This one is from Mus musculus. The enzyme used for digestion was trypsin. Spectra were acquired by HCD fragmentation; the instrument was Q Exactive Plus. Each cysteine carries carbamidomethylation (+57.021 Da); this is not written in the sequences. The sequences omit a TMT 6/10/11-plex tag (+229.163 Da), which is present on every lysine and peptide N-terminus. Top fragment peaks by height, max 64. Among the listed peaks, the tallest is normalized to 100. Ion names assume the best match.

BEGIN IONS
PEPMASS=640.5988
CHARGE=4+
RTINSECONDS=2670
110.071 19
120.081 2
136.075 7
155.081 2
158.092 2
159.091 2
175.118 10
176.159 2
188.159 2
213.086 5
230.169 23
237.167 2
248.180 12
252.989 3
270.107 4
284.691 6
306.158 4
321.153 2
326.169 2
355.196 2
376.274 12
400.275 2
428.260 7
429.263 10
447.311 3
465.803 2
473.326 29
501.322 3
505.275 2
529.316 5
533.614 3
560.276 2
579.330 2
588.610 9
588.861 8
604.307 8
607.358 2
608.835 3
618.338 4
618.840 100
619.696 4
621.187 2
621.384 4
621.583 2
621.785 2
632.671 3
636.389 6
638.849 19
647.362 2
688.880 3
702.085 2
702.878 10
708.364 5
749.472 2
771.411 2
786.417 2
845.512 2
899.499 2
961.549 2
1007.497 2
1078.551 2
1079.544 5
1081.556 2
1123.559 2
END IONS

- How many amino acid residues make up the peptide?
  Residue count: 16.

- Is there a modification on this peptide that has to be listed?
  No modifications to list.

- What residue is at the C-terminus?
  Lysine (K)

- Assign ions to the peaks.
  376.27 [y1], 473.33 [y2], 237.17 [y2^2], 636.39 [y3], 749.47 [y4], 961.55 [y6], 465.80 [b4^2], 501.32 [b5^2], 638.85 [b7^2], 702.88 [b8^2], 771.41 [b9^2], 533.61 [b10^3], 604.31 [b12^3], 270.11 [int(GPD)], 326.17 [int(PDI)], 110.07 [immonium H], 136.08 [immonium Y], 230.17 [tag ion]

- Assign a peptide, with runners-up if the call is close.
  TLKEACDQHGPDIYPK
Certainty: firm